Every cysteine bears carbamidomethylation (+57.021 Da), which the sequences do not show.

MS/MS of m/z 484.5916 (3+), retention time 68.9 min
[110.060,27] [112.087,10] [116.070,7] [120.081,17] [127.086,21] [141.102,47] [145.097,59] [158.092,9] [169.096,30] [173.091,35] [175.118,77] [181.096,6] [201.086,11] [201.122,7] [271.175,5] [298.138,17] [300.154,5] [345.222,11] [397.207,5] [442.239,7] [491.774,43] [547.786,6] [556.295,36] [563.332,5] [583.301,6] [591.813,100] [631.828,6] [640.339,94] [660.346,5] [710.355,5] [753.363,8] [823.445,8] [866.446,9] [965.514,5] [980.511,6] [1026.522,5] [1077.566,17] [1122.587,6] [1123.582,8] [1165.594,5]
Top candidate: none found

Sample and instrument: The peptides come from proteins digested with trypsin. Method used for fragmentation: HCD.